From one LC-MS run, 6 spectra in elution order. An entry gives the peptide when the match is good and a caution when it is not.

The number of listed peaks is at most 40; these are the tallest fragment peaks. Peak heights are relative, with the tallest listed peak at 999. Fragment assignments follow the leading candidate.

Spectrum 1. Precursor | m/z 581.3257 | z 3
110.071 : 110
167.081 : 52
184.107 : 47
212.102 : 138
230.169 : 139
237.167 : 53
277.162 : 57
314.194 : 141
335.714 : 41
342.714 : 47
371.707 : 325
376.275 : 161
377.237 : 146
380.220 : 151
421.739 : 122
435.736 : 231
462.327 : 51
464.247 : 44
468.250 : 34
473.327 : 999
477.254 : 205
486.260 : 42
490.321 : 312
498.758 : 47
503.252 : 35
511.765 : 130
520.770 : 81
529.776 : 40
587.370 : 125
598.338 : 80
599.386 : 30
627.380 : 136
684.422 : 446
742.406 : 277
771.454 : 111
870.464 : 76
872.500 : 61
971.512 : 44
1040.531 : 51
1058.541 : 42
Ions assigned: {"y10+": 971.512, "y10++": 486.260, "y11+ +S": 1058.541, "y11++": 529.776, "y5-H2O+": 598.338, "y7-H2O+": 742.406, "y7-H2O++": 371.707, "y10-H2O++": 477.254, "y11-H2O+": 1040.531, "y11-H2O++": 520.770, "b5-NH3++": 377.237}
Match: [TMT6plex]-RSLPSGGPGSLQAER as its M+1 isotope
Match confidence: about even, 60%
Other contenders: something else (about even, 40%)

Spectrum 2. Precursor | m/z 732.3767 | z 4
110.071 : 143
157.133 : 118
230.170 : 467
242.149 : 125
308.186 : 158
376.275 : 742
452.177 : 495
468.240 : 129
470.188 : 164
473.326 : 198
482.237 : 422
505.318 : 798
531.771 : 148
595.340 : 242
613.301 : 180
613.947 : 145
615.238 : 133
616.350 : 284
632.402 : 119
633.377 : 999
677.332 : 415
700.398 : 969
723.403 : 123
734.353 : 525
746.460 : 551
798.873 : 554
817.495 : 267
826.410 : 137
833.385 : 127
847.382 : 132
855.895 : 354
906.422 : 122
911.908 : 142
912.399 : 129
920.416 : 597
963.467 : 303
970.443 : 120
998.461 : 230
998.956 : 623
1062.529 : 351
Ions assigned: {"y1+ +K[TMT6plex]": 376.275, "y2+ +E": 505.318, "y3+ +Q": 633.377, "y4+ +I": 746.460, "y5+ +A": 817.495, "b3+ +[TMT6plex]-HID": 595.340, "b5+ +C[Carbamidomethyl]A": 826.410, "b6+ +H": 963.467, "b6++": 482.237, "b7+ +V": 1062.529, "b7++": 531.771, "b8++ +Y": 613.301, "b9++ +Q": 677.332, "b10++ +N": 734.353, "b11++ +E": 798.873, "b12++ +N": 855.895, "b13++ +E": 920.416, "b13+++": 613.947, "b15++ +VG": 998.461, "y3-NH3+": 616.350, "y3-H2O++": 308.186, "b12-NH3++": 847.382, "b13-NH3++": 911.908, "internal IQ": 242.149, "H immonium": 110.071, "whole tag": 230.170, "b13-NH3++ 13C": 912.399, "b15++ 13C": 998.956}
Match: [TMT6plex]-HIDC[Carbamidomethyl]AHVYQNENEVGLAIQEK[TMT6plex] as its M+1 isotope
Match confidence: highly likely, 85%
Other contenders: something else (less likely, 15%)
Source protein: NADP-dependent oxidoreductase domain-containing protein (AKR1B1, A0ABI7WVV1)

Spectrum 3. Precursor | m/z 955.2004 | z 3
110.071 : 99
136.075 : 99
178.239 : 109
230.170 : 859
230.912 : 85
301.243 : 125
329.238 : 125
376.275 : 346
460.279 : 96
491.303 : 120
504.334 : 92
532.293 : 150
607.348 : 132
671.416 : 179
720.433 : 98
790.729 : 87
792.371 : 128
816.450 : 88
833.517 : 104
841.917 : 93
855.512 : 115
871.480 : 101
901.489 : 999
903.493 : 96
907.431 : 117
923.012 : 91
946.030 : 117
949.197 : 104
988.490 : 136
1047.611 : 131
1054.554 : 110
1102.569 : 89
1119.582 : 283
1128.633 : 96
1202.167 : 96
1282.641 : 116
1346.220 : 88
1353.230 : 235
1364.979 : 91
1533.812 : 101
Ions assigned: {"y1+ +K[TMT6plex]": 376.275, "y2+ +Q": 504.334, "y5+ +HTE": 871.480, "y7++ +K[TMT6plex]L": 671.416, "y15++": 1128.633, "y16++ +F": 1202.167, "b1+ +[TMT6plex]-V": 329.238, "b2+ +M": 460.279, "b3+ +F": 607.348, "b4+ +L": 720.433, "b5+ +L": 833.517, "b7+ +VD": 1047.611, "a1+": 301.243, "precursor-NH3+++": 949.197, "H immonium": 110.071, "whole tag": 230.170}
Match: [TMT6plex]-VMFLLVDEETDK[TMT6plex]LHTEQK[TMT6plex] as its M+1 isotope
Match confidence: almost certain, 99%
Source protein: PDZ domain-containing protein (PDZK1, A0ABI7ZKX1)

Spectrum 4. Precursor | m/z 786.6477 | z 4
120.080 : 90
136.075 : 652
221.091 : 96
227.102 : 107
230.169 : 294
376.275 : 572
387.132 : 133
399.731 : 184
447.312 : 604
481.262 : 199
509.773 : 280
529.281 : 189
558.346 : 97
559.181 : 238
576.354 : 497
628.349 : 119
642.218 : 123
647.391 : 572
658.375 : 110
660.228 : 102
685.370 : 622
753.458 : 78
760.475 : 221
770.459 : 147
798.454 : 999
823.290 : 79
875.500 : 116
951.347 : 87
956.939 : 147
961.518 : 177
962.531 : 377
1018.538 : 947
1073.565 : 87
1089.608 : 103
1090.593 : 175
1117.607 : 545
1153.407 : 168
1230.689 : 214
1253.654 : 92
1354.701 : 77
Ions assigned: {"y1+ +K[TMT6plex]": 376.275, "y2+ +A": 447.312, "y3+ +E": 576.354, "y4+ +A": 647.391, "y5+ +L": 760.475, "y6+ +D": 875.500, "y7+ +S": 962.531, "y8+ +Q": 1090.593, "y9+ +Y": 1253.654, "y10+ +T": 1354.701, "y15++": 956.939, "b3+ +[TMT6plex]-SPD": 529.281, "b4+ +V": 628.349, "b5+ +G": 685.370, "b6+ +L": 798.454, "b7+ +Y": 961.518, "b8+ +G": 1018.538, "b9+ +V": 1117.607, "b10+ +I": 1230.689, "y3-H2O+": 558.346, "y8-NH3+": 1073.565, "a6+": 770.459, "a9+": 1089.608, "internal YG": 221.091, "internal PE": 227.102, "internal PEC[Carbamidomethyl]": 387.132, "internal PEC[Carbamidomethyl]GD": 559.181, "internal PEC[Carbamidomethyl]GDT": 660.228, "Y immonium": 136.075, "whole tag": 230.169}
Match: [TMT6plex]-SPDVGLYGVIPEC[Carbamidomethyl]GDTYQSDLAEAK[TMT6plex] as its M+1 isotope
Match confidence: almost certain, 99%
Source protein: IQ motif containing GTPase activating protein 1 (IQGAP1, A0ABI7Y4J9)

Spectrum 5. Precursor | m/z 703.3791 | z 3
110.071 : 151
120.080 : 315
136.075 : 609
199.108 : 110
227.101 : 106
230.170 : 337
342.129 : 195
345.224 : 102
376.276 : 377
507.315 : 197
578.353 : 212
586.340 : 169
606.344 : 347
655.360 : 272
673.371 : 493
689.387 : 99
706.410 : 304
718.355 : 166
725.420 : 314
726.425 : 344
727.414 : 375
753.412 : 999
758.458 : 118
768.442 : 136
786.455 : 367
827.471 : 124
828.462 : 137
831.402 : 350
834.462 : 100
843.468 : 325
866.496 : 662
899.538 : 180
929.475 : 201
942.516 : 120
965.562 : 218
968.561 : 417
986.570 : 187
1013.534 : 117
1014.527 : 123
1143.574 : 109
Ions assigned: {"y3+ +IGR": 345.224, "y7+": 727.414, "y8+ +T": 828.462, "y10+ +AD": 1014.527, "y11+ +E": 1143.574, "b4+": 606.344, "b5+ +F": 753.412, "b6+ +I": 866.496, "b7+ +V": 965.562, "a4+": 578.353, "a5+": 725.420, "F immonium": 120.080, "whole tag": 230.170}
Match: [TMT6plex]-AFTGFIVEADTPGVQ[Deamidated]IGR
Match confidence: more likely than not, 80%
Other contenders: something else (less likely, 20%)

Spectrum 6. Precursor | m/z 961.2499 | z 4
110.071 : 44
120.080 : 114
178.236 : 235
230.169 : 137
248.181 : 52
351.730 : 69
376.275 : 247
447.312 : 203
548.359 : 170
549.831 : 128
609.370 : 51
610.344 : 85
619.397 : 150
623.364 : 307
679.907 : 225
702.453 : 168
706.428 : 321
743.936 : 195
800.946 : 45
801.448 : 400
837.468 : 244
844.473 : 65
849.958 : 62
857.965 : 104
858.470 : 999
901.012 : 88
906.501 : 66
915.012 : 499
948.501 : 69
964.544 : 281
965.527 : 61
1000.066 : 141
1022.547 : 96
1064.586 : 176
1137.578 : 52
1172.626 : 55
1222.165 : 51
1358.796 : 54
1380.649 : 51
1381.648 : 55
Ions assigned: {"y1+ +K[TMT6plex]": 376.275, "y2+ +A": 447.312, "y3+ +T": 548.359, "y4+ +A": 619.397, "y5+ +S": 706.428, "y6+ +M": 837.468, "y7+ +Q": 965.527, "y8+ +G": 1022.547, "y9+ +N[Deamidated]": 1137.578, "y11+ +DE": 1381.648, "b2+ +[TMT6plex]-K[TMT6plex]D": 702.453, "b2++": 351.730, "b6++": 549.831, "b7++ +F": 623.364, "b8+ +L": 1358.796, "b8++": 679.907, "b9++ +Q": 743.936, "b10++ +D": 801.448, "b11++ +N": 858.470, "b12++ +I": 915.012, "b13++ +V": 964.544, "b14++ +A": 1000.066, "b15++ +E": 1064.586, "y7-NH3+": 948.501, "b11-NH3++": 849.958, "b12-NH3++": 906.501, "b17-H2O++": 1172.626, "b18-H2O++": 1222.165, "F immonium": 120.080, "whole tag": 230.169}
Match: [TMT6plex]-K[TMT6plex]DPEGLFLQDNIVAEFSVDEN[Deamidated]GQMSATAK[TMT6plex]
Match confidence: almost certain, 99%
Source protein: Retinol binding protein 4 (RBP4, M5AXY1)

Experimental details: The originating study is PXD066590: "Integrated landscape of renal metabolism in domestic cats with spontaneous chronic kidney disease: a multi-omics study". Sample species: Felis catus. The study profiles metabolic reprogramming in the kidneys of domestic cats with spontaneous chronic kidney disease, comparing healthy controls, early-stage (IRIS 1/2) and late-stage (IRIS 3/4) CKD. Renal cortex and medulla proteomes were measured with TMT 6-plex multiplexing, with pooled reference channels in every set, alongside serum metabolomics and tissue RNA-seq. Conditions of this sample: material: kidney cortex. The proteins had been digested by trypsin. The instrument used was Orbitrap Fusion Lumos.